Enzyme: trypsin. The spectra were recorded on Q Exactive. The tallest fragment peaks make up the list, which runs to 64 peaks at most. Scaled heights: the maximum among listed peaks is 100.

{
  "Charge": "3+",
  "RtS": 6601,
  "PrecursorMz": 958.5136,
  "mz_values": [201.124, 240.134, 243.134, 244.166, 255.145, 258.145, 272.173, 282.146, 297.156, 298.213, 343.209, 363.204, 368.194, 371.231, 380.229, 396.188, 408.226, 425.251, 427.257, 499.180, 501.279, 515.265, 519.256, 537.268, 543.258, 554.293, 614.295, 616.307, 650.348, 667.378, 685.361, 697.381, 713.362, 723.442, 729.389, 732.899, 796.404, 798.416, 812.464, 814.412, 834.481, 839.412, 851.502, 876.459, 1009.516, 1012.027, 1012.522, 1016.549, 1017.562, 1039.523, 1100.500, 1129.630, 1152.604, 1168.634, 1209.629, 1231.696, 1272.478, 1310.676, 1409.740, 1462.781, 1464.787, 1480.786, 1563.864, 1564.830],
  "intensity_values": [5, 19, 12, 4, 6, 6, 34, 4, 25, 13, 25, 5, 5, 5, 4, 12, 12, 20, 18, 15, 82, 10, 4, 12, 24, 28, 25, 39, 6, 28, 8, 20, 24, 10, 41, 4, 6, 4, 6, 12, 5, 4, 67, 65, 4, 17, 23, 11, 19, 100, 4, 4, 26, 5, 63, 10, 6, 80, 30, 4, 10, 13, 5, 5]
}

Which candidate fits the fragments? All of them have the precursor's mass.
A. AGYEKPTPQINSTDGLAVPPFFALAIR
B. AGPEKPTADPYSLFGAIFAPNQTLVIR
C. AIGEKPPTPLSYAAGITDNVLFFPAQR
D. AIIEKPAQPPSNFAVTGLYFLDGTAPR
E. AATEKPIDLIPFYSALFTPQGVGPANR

Candidate D, AIIEKPAQPPSNFAVTGLYFLDGTAPR.

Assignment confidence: 99%
Matched peaks:
y9+	1039.523
y5+	501.279
y12+	1310.676
b8+	851.502
y8+	876.459
y11+	1209.629
y7+	729.389
y6+	616.307
y2+	272.173
y13+	1409.740
y10+	1152.604
y3+	343.209
internal-PPSNFA	614.295
internal-PAQ	297.156
internal-PPSNF	543.258
y19++ 13C	1012.522
internal-KPAQ	425.251
b13++	697.381
internal-EK-H2O	240.134
b4+	427.257
y19++	1012.027
b3+	298.213
y14+	1480.786
internal-IE	243.134
internal-PPSN	396.188
b7+	723.442
b14+	1464.787
y2-NH3+	255.145
internal-EK	258.145
b8-NH3+	834.481
b15+	1563.864
internal-IEK	371.231
internal-VT	201.124
y14-H2O+	1462.781
b21++	1129.630
internal-PPS	282.146
b14++	732.899